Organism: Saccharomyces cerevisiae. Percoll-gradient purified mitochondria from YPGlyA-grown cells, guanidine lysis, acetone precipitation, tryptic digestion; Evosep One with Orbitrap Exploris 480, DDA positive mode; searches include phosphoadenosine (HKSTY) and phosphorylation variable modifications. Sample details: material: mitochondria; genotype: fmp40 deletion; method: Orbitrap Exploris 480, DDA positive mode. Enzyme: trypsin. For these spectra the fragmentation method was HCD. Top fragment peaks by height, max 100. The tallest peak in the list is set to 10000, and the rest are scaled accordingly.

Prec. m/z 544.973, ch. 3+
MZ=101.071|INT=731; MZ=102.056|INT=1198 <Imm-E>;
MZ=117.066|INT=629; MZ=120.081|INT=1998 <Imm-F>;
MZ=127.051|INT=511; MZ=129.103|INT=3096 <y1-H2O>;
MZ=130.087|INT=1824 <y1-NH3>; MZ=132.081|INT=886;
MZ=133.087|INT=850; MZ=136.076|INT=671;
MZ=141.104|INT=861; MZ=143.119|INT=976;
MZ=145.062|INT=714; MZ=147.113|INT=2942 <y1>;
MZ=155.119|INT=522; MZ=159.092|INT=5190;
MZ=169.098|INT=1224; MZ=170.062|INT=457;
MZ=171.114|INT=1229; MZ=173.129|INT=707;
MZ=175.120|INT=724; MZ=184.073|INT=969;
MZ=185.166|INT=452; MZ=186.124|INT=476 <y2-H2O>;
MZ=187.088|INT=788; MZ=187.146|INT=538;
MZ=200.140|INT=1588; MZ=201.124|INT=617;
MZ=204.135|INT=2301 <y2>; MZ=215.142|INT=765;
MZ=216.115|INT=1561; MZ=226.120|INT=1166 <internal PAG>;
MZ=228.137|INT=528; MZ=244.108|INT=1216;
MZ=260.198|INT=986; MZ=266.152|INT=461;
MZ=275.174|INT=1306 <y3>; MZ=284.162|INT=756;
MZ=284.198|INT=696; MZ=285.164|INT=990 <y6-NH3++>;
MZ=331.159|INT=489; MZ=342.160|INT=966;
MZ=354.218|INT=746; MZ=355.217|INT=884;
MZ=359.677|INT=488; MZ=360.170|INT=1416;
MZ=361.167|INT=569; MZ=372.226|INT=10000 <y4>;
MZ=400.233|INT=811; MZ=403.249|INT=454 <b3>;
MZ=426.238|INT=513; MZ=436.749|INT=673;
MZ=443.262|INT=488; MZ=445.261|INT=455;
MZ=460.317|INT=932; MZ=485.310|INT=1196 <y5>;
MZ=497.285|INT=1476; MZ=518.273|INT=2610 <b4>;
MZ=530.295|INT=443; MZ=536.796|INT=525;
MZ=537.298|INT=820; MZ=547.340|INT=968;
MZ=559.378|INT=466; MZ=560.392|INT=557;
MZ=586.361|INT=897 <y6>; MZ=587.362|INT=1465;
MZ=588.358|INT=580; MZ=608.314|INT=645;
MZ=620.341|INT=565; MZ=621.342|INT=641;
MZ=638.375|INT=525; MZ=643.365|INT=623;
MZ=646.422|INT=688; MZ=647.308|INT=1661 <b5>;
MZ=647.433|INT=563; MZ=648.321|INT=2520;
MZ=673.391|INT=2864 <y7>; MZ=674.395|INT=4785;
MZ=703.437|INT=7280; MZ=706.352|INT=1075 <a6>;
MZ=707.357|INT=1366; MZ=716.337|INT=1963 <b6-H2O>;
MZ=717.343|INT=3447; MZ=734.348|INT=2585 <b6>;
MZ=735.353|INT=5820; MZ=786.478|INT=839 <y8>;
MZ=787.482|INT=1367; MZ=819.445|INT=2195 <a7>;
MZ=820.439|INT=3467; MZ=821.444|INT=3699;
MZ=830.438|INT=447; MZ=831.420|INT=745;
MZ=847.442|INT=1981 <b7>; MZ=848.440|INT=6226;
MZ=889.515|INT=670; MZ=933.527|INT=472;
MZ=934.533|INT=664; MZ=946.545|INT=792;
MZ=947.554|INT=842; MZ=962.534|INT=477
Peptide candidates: {"RFVDESLLSTLPAGK": "near certain"}
Modified residues: none | Chemical formula: C73H121N19O23 | Matched intensity: 33% | Bonds covered: 12 of 14 | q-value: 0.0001 | Protein match: Cytochrome b-c1 complex subunit 2, mitochondrial (QCR2, P07257) | Position in protein: 199-213 | Species: Saccharomyces cerevisiae